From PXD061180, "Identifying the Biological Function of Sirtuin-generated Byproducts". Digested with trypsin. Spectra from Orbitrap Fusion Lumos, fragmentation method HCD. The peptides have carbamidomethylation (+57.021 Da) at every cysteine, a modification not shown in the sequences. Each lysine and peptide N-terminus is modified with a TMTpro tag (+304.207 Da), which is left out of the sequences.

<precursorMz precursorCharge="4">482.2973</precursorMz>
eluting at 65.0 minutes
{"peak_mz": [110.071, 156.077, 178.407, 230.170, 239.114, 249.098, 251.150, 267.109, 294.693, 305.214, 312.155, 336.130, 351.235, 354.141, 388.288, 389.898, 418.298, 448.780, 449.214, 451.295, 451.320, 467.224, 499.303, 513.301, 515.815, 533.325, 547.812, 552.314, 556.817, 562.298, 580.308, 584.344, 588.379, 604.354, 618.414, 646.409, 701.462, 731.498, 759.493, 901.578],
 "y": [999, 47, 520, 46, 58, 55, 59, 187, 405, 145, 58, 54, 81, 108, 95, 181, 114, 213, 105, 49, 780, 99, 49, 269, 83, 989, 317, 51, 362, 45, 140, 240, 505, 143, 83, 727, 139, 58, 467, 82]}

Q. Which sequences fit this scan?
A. LDLIHESILHK (confidence 0.99)

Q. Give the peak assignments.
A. 110.071 = Imm-H, 239.114 = int. HE-CO, 249.098 = int. HE-H2O, 251.150 = int. IH, 267.109 = int. HE, 294.693 = y2++, 305.214 = whole tag, 336.130 = int. HES-H2O, 351.235 = y3++, 354.141 = int. HES, 389.898 = y7+++, 418.298 = b1+, 448.780 = b5++, 451.295 = y5++, 451.320 = y1+, 467.224 = int. IHES, 513.301 = b6++, 515.815 = y6++, 533.325 = b2+, 547.812 = b7-H2O++, 556.817 = b7++, 584.344 = y7++, 588.379 = y2+, 604.354 = b8-H2O++, 618.414 = a3+, 646.409 = b3+, 701.462 = y3+, 731.498 = a4+, 759.493 = b4+, 901.578 = y5+

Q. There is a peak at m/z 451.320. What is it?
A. m/z: 451.320 | Ion: y1+ | Description: the last residue (K), charge 1+

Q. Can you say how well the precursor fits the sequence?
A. The m/z calculates to 482.2972, so the error is +0.3 ppm.